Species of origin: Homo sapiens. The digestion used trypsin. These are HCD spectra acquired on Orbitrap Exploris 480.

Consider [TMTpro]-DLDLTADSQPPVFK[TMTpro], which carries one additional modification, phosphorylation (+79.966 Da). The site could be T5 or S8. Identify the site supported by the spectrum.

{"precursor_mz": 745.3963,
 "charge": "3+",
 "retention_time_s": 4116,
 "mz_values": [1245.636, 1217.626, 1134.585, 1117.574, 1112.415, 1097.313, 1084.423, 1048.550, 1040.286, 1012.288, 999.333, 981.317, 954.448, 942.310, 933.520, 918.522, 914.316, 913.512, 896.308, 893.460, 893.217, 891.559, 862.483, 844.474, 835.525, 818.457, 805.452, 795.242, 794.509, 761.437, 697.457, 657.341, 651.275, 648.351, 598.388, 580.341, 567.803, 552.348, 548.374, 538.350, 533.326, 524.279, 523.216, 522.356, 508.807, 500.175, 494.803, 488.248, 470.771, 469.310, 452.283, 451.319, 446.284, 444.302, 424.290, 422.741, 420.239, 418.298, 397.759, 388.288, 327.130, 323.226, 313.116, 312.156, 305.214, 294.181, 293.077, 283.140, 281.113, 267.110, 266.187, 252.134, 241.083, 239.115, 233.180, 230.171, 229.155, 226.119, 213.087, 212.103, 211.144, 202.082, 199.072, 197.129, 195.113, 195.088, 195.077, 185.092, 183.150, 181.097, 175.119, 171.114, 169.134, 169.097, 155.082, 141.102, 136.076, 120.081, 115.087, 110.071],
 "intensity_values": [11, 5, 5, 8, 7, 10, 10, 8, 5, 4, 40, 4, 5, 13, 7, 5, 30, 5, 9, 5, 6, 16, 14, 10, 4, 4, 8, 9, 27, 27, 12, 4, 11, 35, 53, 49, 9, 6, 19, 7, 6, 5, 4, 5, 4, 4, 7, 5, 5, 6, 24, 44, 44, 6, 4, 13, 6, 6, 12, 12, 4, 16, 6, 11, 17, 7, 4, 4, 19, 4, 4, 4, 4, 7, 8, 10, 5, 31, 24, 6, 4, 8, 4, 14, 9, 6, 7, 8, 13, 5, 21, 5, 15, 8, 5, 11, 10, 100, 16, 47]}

The position is S8, as in [TMTpro]-DLDLTADS[Phospho]QPPVFK[TMTpro]. On the basis of b5 at 862.483, b6 at 933.520 and b7 at 1048.550, the site that fits is S8, not T5.

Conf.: 99%
Fragment ions: y1 (451.32) | y2 (598.39) | y3 (697.46) | y4 (794.51) | y4++ (397.76) | y5 (891.56) | y5++ (446.28) | b1 (420.24) | b2 (533.33) | b3 (648.35) | b4 (761.44) | b5 (862.48) | b6 (933.52) | b7 (1048.55) | b5-H2O (844.47) | b8-H3PO4 (1117.57) | b9-H3PO4 (1245.64) | int. PPV (294.18) | F immonium (120.08) | whole tag (305.21)